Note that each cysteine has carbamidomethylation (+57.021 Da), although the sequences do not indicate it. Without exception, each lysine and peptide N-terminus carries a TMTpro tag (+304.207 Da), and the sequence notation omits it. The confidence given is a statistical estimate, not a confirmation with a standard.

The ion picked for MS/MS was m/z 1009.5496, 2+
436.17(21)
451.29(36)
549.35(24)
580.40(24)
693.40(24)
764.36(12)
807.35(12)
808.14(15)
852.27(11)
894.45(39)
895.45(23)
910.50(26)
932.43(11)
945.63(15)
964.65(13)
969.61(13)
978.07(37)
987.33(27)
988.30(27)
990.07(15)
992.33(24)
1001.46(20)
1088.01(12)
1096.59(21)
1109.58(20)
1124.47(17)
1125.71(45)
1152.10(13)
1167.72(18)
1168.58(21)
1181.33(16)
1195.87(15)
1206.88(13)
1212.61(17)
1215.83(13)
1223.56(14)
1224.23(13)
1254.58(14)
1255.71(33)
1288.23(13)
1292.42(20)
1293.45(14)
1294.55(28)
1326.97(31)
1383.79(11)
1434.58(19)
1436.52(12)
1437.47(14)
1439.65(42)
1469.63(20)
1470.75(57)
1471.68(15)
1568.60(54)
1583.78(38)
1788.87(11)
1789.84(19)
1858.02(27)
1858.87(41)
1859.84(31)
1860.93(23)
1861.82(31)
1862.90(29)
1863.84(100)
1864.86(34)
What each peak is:
m/z 436.17: b1
m/z 451.29: y1
m/z 549.35: b2
m/z 580.40: y2
m/z 693.40: y3
m/z 764.36: b4
m/z 807.35: y4
m/z 894.45: y5
m/z 895.45: y5 isotope
m/z 1096.59: a7
m/z 1124.47: b7
m/z 1167.72: y7
m/z 1254.58: y8
m/z 1469.63: y10
Plausible peptides:
- MISQSCLSNIEK, high, 90%
Modifications: only the fixed ones
Calculated mass: 2017.0833 Da
Backbone bonds with an ion: 9 of 11
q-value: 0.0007
Protein: Sulfotransferase 2A8 (Sult2a8, Q8BGL3)
Position in protein: 227-238
Taxon: Mus musculus
Order not shown by the fragments: S3-Q4, C6-L7

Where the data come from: In terms of species, the sample is from Mus musculus. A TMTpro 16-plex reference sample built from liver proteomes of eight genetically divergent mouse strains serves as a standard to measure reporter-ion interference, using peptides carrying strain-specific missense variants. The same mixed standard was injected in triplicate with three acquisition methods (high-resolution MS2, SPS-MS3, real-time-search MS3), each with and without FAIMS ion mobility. Conditions of this sample: material: liver; mixed channels: liver from 8 mouse strains (129S1/SvImJ, A/J, C57BL/6J, CAST/EiJ, NOD/ShiLtJ, NZO/HlLtJ, PWK/PhJ, WSB/EiJ). Proteins were proteolysed with trypsin. Spectra from Orbitrap Eclipse, fragmentation method CID. The fragment scans are low resolution (about ±0.5 m/z).